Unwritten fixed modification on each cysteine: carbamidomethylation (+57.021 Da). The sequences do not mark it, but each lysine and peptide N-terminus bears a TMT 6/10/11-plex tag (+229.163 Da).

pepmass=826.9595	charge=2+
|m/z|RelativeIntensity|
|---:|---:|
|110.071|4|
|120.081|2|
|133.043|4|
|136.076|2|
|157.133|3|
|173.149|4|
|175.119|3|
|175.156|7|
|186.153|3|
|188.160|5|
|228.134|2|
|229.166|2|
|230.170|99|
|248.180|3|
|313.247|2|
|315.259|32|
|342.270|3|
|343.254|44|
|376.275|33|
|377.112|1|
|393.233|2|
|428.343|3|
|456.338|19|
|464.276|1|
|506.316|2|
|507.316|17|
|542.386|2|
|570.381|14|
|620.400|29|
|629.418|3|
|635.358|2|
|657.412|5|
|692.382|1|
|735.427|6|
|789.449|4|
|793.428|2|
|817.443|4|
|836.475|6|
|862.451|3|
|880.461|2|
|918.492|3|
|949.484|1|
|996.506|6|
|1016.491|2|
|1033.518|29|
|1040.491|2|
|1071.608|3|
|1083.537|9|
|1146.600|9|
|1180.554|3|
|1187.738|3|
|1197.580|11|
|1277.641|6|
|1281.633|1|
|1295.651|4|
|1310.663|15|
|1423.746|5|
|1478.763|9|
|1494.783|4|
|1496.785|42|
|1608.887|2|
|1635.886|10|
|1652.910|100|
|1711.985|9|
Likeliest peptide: ILNSCTDLMK
Probability: 99%
Elemental formula: C65[13C]8H127N15[15N]2O21S2
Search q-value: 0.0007
From protein: Huntingtin-interacting protein 1-related protein (HIP1R, O75146)
Taxon: Homo sapiens
Observed mass: 1651.904 Da
Interpreted peaks: imm C(cam) 133.043, int(LN) 228.134, tag ion 230.170, a1 315.259, b1 343.254, y1 376.275, int(CTD) 377.112, a2 428.343, b2 456.338, y2 507.316, a3 542.386, b3 570.381, y3 620.400, a4 629.418, b4 657.412, y4 735.427, a5 789.449, b5 817.443, y5 836.475, b6 918.492, y6 996.506, b7-NH3 1016.491, b7 1033.518, y7 1083.537, b8 1146.600, y8-NH3 1180.554, y8 1197.580, b9 1277.641, y9 1310.663, precursor 1652.910

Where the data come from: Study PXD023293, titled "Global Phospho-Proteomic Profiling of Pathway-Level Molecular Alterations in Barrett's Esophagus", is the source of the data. Taxonomy: Homo sapiens. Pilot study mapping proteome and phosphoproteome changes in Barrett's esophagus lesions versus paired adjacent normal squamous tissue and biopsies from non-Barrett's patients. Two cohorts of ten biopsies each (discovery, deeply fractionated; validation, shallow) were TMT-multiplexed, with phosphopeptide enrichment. The sample: material: esophageal biopsy; multiplexed: Barrett's esophagus, paired adjacent normal and non-Barrett's control biopsies. The digesting enzyme was trypsin. The data come from Q Exactive HF-X. Fragment peaks have been charge-reduced to 1+ wherever their charge could be determined.